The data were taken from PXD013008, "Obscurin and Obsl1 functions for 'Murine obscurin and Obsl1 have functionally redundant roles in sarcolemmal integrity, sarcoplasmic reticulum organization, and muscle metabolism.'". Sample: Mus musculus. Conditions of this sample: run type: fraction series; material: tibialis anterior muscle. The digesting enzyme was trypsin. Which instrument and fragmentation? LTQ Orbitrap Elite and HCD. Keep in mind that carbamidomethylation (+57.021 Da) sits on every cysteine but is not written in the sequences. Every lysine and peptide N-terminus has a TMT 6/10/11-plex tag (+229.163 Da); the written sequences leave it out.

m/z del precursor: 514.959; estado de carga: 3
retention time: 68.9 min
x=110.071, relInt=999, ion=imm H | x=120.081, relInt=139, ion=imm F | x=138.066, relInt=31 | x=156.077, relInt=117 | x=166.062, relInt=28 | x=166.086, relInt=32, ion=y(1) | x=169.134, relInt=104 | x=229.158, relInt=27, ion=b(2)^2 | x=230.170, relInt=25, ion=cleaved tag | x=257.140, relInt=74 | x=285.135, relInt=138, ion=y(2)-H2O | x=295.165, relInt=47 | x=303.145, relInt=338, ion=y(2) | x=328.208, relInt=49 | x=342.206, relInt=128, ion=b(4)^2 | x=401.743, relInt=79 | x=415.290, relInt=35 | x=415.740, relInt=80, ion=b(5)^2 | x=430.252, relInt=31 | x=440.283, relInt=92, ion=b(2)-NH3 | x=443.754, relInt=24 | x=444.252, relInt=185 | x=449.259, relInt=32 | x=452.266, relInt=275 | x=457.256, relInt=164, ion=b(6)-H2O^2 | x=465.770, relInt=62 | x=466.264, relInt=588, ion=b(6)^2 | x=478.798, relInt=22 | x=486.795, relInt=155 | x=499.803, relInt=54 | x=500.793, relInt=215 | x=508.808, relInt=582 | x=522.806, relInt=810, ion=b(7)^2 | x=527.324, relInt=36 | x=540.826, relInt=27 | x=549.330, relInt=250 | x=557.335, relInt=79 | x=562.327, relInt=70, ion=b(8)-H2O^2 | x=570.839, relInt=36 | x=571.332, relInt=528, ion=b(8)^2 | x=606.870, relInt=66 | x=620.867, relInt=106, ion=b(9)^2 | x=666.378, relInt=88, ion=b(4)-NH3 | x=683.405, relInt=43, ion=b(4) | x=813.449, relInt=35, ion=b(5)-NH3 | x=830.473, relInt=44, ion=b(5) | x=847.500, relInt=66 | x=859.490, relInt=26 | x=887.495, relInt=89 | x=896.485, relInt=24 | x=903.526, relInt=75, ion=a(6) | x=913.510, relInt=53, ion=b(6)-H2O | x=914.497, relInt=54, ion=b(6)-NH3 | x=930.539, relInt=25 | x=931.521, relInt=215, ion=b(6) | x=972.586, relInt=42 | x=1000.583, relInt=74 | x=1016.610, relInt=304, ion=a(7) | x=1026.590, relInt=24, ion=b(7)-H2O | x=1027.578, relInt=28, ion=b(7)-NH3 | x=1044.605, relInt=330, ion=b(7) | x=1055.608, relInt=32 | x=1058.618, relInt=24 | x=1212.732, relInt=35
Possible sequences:
- ARPEFTLPVHF [confident]
Modified residues: only the fixed ones
Theoretical neutral mass: 1541.8557 Da
Intensity explained: 64%
Backbone bonds with an ion: 8 of 10
Precursor neutral mass: 1541.855 Da
Order not fixed by the main ion series: A1-R2, P3-E4